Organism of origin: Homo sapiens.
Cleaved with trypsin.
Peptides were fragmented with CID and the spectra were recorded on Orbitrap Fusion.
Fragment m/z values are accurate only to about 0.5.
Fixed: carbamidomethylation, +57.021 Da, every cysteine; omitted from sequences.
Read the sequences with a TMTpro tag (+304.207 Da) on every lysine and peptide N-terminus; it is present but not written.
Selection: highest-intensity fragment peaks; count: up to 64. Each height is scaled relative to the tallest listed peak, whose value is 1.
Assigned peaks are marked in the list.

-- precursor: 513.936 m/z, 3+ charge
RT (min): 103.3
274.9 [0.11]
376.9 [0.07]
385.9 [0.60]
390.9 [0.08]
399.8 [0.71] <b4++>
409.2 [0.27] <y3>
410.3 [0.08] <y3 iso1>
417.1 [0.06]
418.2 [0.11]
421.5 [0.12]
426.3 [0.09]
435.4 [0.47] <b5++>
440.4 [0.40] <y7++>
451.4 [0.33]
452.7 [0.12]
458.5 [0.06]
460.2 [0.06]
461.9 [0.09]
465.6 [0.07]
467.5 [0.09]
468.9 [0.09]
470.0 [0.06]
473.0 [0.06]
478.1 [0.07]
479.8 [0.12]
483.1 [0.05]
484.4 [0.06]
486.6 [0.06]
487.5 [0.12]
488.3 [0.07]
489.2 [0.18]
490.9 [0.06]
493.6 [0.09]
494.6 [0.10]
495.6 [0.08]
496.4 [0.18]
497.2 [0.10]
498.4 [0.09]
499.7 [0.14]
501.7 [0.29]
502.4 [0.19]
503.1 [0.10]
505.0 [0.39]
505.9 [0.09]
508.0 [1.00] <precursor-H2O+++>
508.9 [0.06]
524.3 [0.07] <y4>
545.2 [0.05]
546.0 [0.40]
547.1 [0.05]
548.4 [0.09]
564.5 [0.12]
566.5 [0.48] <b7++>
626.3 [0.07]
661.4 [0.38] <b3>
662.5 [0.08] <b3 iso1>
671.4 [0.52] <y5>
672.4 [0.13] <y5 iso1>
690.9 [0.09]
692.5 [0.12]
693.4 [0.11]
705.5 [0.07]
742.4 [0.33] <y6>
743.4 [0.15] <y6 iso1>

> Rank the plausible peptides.
* LQDHAFDFSR [firm, 99%]

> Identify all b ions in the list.
b3, b4, b5 and b7.

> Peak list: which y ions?
y3, y4, y5, y6 and y7.

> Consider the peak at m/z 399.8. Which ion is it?
That peak, m/z 399.8, is b4++: the first 4 residues (LQDH), charge 2+.

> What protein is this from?
Leucine-rich repeats and immunoglobulin-like domains protein 2 (LRIG2, O94898), residues 1045 to 1054.